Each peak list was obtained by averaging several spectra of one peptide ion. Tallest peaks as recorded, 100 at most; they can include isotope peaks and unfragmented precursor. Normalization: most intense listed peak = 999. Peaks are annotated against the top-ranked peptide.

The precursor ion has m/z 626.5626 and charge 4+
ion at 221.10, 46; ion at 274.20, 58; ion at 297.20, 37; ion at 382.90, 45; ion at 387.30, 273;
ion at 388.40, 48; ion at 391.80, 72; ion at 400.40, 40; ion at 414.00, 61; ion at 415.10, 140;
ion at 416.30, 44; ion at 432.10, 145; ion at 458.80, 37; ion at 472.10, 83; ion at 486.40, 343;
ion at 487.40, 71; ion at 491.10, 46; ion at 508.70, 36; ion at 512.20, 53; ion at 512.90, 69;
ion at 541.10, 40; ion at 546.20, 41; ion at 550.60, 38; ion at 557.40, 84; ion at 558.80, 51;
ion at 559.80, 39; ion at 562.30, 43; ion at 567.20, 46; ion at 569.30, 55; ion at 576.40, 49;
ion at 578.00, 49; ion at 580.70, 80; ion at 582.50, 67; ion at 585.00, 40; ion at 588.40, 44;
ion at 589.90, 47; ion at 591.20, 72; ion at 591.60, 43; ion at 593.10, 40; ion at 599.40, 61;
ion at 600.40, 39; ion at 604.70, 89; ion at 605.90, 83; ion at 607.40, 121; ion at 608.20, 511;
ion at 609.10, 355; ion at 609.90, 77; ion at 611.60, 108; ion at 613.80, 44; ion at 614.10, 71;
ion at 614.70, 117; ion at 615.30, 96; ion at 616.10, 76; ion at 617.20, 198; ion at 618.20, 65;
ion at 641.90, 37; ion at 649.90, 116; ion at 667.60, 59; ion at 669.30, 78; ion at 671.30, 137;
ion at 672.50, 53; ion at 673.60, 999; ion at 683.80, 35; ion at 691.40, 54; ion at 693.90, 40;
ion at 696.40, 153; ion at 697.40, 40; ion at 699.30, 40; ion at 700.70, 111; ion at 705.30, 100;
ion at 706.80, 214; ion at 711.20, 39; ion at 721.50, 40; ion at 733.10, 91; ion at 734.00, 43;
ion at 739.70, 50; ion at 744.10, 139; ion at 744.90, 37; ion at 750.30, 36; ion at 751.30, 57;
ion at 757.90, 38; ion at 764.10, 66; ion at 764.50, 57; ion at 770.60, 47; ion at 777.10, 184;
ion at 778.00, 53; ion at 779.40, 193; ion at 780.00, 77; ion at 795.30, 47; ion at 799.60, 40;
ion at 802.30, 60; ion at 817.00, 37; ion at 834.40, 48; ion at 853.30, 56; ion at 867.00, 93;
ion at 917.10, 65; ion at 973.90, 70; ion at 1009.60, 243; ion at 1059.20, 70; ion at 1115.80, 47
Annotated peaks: 274.20 [y2], 387.30 [y3], 388.40 [y3 M+1], 486.40 [y4], 487.40 [y4 M+1], 557.40 [y5], 604.70 [b10 2+], 671.30 [y6], 779.40 [b13 2+], 799.60 [y7], 1009.60 [b17 2+]
First choice: TNC(+57.02)ELYEKLGEYGFQNAVLVR - 0.99
Matched intensity: 17%
Bond coverage: 8 of 20
Residues whose order the peaks leave open: T1-G10, E11-G13, V20-R21

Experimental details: The sample was taken from Rattus norvegicus. Fragmentation type: CID. Fragment m/z values are accurate only to about 0.5.